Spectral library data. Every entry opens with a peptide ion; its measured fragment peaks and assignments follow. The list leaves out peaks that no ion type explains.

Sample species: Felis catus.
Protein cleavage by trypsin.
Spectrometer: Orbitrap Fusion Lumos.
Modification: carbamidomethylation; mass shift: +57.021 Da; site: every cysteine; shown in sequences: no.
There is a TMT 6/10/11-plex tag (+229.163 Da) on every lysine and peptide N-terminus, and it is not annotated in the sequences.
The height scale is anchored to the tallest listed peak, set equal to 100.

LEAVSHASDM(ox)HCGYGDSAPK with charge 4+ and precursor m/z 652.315
110.071 33 imm H
136.075 4 imm Y
230.170 23 tag ion
237.168 27 y2++
343.254 7 b1+
376.276 36 y1+
424.745 10 b6-H2O++
433.750 12 b6++
469.270 6 b7++
472.296 11 b2+
473.328 100 y2+
543.334 18 b3+
544.367 8 y3+
547.583 6 b13+++
561.293 6 b9-H2O++
570.297 21 b9++
631.398 17 y4+
642.401 22 b4+
643.820 9 b10++
659.288 21 b16+++
711.423 12 b5-H2O+
712.345 8 b11++
729.435 50 b5+
746.423 5 y5+
803.444 16 y6+
1023.532 9 y8+
1183.565 4 y9+
Conf.: high

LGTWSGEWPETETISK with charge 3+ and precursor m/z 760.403
159.091 38 imm W
199.107 11 PE-CO internal
213.086 5 ET-H2O internal
227.102 18 PE internal
230.170 25 tag ion
231.097 5 ET internal
310.139 10 PET-H2O internal
315.258 4 a1+
328.150 10 PET internal
343.254 11 b1+
376.276 42 y1+
457.193 4 PETE internal
463.308 85 y2+
473.328 6 a3+
501.323 9 b3+
558.308 5 y8-H2O++
567.318 4 y8++
576.392 29 y3+
659.412 4 a4+
677.440 31 y4+
687.402 12 b4+
746.440 3 a5+
774.435 13 b5+
788.468 4 y5-H2O+
806.482 17 y5+
831.454 14 b6+
889.518 4 y6-H2O+
907.530 13 y6+
932.502 24 a7+
960.498 100 b7+
1018.561 6 y7-H2O+
1036.571 6 y7+
1115.614 6 y8-H2O+
1118.582 28 a8+
1133.626 20 y8+
1146.577 50 b8+
1372.667 5 b10+
Conf.: high

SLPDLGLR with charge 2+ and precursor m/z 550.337
112.087 5 imm R-NH3
158.092 8 y1-NH3+
175.119 28 y1+
230.170 26 tag ion
289.208 5 a1+
317.202 15 b1+
328.198 5 y3-NH3+
402.292 9 a2+
412.276 5 b2-H2O+
430.286 22 b2+
458.308 100 y4+
541.334 6 prec-H2O++
642.365 96 b4+
670.385 12 y6+
755.450 9 b5+
783.474 6 y7+
812.470 26 b6+
925.550 6 b7+
Conf.: high

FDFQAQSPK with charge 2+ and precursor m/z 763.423
230.170 100 tag ion
376.276 22 y1+
377.240 16 b1+
473.329 72 y2+
492.267 40 b2+
560.360 31 y3+
639.338 16 b3+
754.906 21 prec-NH3++
759.456 24 y5+
767.395 34 b4+
966.489 42 b6+
1053.520 45 b7+
Conf.: high